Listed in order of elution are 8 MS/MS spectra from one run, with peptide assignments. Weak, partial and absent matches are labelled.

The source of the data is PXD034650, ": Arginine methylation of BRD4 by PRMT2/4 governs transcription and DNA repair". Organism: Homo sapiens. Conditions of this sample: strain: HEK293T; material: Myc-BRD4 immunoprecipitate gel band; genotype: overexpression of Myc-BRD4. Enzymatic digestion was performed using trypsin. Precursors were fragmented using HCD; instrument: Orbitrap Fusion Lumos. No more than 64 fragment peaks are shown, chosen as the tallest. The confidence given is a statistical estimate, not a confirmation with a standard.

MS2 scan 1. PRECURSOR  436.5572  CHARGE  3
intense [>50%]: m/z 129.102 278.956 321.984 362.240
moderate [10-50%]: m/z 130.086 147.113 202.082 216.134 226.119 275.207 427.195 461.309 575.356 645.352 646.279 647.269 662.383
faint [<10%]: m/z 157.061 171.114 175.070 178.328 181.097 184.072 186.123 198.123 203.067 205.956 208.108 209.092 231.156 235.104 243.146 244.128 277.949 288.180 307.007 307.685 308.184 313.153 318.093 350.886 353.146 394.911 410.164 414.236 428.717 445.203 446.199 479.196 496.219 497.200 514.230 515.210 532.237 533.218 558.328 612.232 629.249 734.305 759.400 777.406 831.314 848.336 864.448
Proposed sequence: KNN[+0.9840]SSNSNVSKK [leaning] or KN[+0.9840]NSSNSNVSKK [doubtful]
These differ only in where the modification sits.
Measured neutral mass: 1306.650 Da
Fragment annotation for the leading candidate: 129.10 (y1-H2O), 362.24 (y3), 461.31 (y4), 147.11 (y1), 575.36 (y5), 130.09 (y1-NH3), 662.38 (y6), 275.21 (y2), 646.28 (b6), 226.12 (b2-NH3), 645.35 (y6-NH3), 427.20 (b4-H2O), 629.25 (b6-NH3), 759.40 (y7-NH3), 243.15 (b2), 515.21 (b5-NH3), 445.20 (b4), 558.33 (y5-NH3), 532.24 (b5), 514.23 (b5-H2O), 288.18 (y5²⁺), 231.16 (y4²⁺)

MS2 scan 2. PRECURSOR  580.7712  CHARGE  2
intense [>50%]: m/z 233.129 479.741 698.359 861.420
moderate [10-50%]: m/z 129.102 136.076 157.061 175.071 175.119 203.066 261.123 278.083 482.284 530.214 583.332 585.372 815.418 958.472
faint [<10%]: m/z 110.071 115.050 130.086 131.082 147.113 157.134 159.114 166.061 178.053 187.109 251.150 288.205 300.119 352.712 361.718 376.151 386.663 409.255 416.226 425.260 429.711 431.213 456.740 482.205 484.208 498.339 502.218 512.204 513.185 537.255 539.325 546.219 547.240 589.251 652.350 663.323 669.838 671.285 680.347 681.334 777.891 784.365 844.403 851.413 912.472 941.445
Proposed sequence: SDPYS[+27.9949]TGHLR [fairly confident]
Monoisotopic mass: 1159.5258 Da
Matched intensity: 69%
Bonds covered: 9 of 9
Measured neutral mass: 1159.528 Da
Fragment annotation: 698.36 (y6), 861.42 (y7), 233.13 (internal PY-CO), 479.74 (y8²⁺), 958.47 (y8), 583.33 (y5), 175.12 (y1), 482.28 (y4), 261.12 (internal PY), 175.07 (a2), 136.08 (immonium Y), 203.07 (b2), 680.35 (y6-H2O), 251.15 (internal HL), 110.07 (immonium H), 431.21 (y7²⁺), 376.15 (internal DPY), 288.21 (y2), 425.26 (y3), 844.40 (y7-NH3), 300.12 (b3), 681.33 (y6-NH3), 941.45 (y8-NH3), 537.26 (y9²⁺)

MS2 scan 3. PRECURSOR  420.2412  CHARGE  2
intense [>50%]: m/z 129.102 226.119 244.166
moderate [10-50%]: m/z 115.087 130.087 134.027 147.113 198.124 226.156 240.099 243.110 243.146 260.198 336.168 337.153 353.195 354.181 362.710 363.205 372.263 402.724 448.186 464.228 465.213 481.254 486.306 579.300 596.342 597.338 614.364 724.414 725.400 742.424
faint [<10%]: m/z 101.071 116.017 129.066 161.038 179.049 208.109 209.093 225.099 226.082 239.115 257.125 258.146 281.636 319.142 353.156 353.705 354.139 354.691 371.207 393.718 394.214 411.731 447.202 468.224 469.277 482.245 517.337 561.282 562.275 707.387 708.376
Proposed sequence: PQQNKPK [confident]
Monoisotopic mass: 838.4661 Da
Matched intensity: 65%
Bonds covered: 6 of 6
Measured neutral mass: 838.468 Da
Fragment annotation: 226.12 (b2), 244.17 (y2), 129.10 (y1-H2O), 725.40 (y6-NH3), 226.16 (y2-H2O), 597.34 (y5-NH3), 337.15 (b3-NH3), 742.42 (y6), 198.12 (a2), 614.36 (y5), 147.11 (y1), 243.15 (internal NK), 354.18 (b3), 363.21 (y6-NH3²⁺), 372.26 (y3), 336.17 (b3-H2O), 486.31 (y4), 130.09 (y1-NH3), 243.11 (internal QN), 209.09 (b2-NH3), 257.13 (internal QQ), 101.07 (immonium Q), 411.73 (precursor-NH3²⁺), 371.21 (internal QNK), 468.22 (b4), 208.11 (b2-H2O), 469.28 (y4-NH3)

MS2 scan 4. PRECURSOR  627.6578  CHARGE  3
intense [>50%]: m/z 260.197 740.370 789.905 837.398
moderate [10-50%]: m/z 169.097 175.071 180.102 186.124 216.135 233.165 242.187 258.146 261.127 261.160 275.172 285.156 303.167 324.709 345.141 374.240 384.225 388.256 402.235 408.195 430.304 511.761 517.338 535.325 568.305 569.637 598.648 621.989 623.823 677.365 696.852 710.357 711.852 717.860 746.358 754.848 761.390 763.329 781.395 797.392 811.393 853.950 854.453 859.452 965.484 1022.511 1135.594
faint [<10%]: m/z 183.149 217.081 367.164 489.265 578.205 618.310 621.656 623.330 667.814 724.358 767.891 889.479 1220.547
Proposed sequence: SSKVSEQLK[+57.0215]C[+57.0215]C[+57.0215]SGILK [fairly confident]
Monoisotopic mass: 1879.9496 Da
Matched intensity: 70%
Bonds covered: 14 of 15
Measured neutral mass: 1879.952 Da
Fragment annotation: 837.40 (y7), 740.37 (y12²⁺), 789.91 (y13²⁺), 260.20 (y2), 1022.51 (y8), 402.24 (b4), 216.14 (internal SK), 854.45 (y14²⁺ M+1), 1135.59 (y9), 569.64 (y14³⁺), 345.14 (internal SEQ), 384.23 (b4-H2O), 677.37 (y6), 853.95 (y14²⁺), 754.85 (b13²⁺), 303.17 (b3), 623.82 (y10-NH3²⁺), 511.76 (y8²⁺), 696.85 (y11²⁺), 517.34 (y5), 175.07 (b2), 781.40 (y13-NH3²⁺), 621.99 (precursor-NH3³⁺), 285.16 (b3-H2O), 242.19 (y2-H2O), 811.39 (b14²⁺), 598.65 (y15³⁺), 859.45 (b8), 258.15 (internal SGI), 430.30 (y4), 568.31 (y9²⁺), 275.17 (a3), 374.24 (a4), 489.27 (b5), 618.31 (b6), 621.66 (precursor-H2O³⁺), 623.33 (y10-H2O²⁺), 217.08 (internal SE)

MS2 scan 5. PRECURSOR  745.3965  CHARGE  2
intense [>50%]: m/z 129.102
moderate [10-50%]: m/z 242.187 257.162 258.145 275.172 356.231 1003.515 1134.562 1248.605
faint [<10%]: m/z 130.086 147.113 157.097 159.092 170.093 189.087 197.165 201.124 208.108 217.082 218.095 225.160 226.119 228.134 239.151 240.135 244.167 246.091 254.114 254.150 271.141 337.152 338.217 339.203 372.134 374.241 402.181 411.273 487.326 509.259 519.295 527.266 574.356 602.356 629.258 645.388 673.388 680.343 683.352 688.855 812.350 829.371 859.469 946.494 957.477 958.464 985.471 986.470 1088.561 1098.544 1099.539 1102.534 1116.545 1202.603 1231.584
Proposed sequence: IKNMGSWAS[+27.9949]LVQK [fairly confident]
Monoisotopic mass: 1488.7759 Da
Matched intensity: 76%
Bonds covered: 12 of 12
Measured neutral mass: 1488.778 Da
Fragment annotation: 129.10 (y1-H2O), 1248.61 (y11), 258.15 (y2-NH3), 1003.52 (y9), 356.23 (b3), 275.17 (y2), 242.19 (b2), 257.16 (y2-H2O), 1134.56 (y10), 374.24 (y3), 402.18 (internal GSWA), 147.11 (y1), 688.86 (y12²⁺), 673.39 (y6), 602.36 (y5), 859.47 (y7), 246.09 (internal NM), 130.09 (y1-NH3), 487.33 (y4), 1231.58 (y11-NH3), 339.20 (b3-NH3), 218.10 (internal NM-CO), 946.49 (y8), 1088.56 (a10), 159.09 (immonium W), 1116.55 (b10), 228.13 (internal VQ), 225.16 (b2-NH3), 338.22 (b3-H2O), 680.34 (y12-NH3²⁺), 527.27 (b5-NH3), 1099.54 (b10-H2O M+1), 1098.54 (b10-H2O)

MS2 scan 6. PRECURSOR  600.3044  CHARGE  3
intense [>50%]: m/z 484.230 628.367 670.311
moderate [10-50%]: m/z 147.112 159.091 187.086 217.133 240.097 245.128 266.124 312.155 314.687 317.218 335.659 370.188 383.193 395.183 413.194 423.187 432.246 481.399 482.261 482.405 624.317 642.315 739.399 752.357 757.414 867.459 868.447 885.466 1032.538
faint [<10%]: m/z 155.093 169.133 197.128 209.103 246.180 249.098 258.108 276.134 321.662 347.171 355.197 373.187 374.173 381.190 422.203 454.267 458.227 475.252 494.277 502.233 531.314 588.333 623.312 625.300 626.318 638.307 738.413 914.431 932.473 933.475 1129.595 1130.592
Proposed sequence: HQFAWPFQQ[+0.9840]PVDAVK [fairly confident] or HQFAWPFQ[+0.9840]QPVDAVK [doubtful]
These differ only in where the modification sits.
Monoisotopic mass: 1797.8839 Da
Matched intensity: 75%
Bonds covered: 13 of 14
Measured neutral mass: 1797.891 Da
Fragment annotation for the leading candidate: 670.31 (b5), 628.37 (y6), 484.23 (b4), 383.19 (internal PVDA), 266.12 (b2), 217.13 (internal PF-CO), 642.32 (a5), 312.16 (internal PVD), 159.09 (immonium W), 885.47 (y8), 245.13 (internal PF), 739.40 (y7-H2O), 413.19 (b3), 432.25 (y4), 868.45 (y8-NH3), 317.22 (y3), 147.11 (y1), 335.66 (b5²⁺), 395.18 (b3-H2O), 1032.54 (y9), 757.41 (y7), 867.46 (y8-H2O), 482.26 (internal PVDAV), 314.69 (y6²⁺), 347.17 (internal QFA), 914.43 (b7), 531.31 (y5), 502.23 (internal PFQQ[+0.9840]), 373.19 (internal PFQ), 197.13 (internal PV), 1130.59 (y10 M+1), 1129.60 (y10), 169.13 (internal PV-CO), 249.10 (b2-NH3), 258.11 (internal QQ[+0.9840]), 276.13 (internal QF), 246.18 (y2)

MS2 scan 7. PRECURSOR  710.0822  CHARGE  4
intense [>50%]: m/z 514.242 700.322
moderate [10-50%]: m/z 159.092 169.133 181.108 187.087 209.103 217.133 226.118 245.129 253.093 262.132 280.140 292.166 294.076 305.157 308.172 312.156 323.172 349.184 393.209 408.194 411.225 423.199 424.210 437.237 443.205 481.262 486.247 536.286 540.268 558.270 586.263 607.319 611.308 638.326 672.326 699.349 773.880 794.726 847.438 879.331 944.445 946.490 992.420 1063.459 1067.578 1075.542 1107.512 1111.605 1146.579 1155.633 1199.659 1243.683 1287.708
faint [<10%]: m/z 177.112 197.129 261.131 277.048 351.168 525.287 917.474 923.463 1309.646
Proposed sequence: HAAYAWPFYKPVDVEALGLHDYC[+57.0215]D [confident]
Monoisotopic mass: 2836.2955 Da
Matched intensity: 52%
Bonds covered: 12 of 23
Measured neutral mass: 2836.300 Da
Fragment annotation: 700.32 (b6), 514.24 (b5), 209.10 (b2), 159.09 (immonium W), 879.33 (y7), 672.33 (a6), 423.20 (internal GLHD), 312.16 (internal PVD), 443.21 (b4), 536.29 (internal PFYK), 773.88 (b13²⁺), 294.08 (y2), 1107.51 (b9), 944.45 (b8), 408.19 (internal PFY), 486.25 (a5), 280.14 (b3), 1063.46 (y9), 611.31 (internal PVDVEA), 992.42 (y8), 411.23 (internal PVDV), 308.17 (internal GLH), 540.27 (internal PVDVE), 262.13 (b3-H2O), 181.11 (a2), 923.46 (b16²⁺)

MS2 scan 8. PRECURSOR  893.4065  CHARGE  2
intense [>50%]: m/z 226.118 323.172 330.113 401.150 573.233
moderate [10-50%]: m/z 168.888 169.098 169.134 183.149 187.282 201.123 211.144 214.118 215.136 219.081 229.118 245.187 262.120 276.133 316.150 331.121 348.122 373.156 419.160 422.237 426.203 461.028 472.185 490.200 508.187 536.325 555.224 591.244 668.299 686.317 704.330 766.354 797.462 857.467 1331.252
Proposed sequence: EAM[+15.9949]AATIDMNFQSDLL [fairly confident]
Monoisotopic mass: 1784.7961 Da
Matched intensity: 43%
Bonds covered: 6 of 15
Measured neutral mass: 1784.798 Da
Fragment annotation: 330.11 (b3-H2O), 401.15 (b4-H2O), 573.23 (b6-H2O), 490.20 (b5), 348.12 (b3), 245.19 (y2), 419.16 (b4), 472.19 (b5-H2O), 686.32 (b7-H2O), 316.15 (internal SDL), 591.24 (b6), 426.20 (b5-CH4SO), 704.33 (b7), 508.19 (internal DMNF)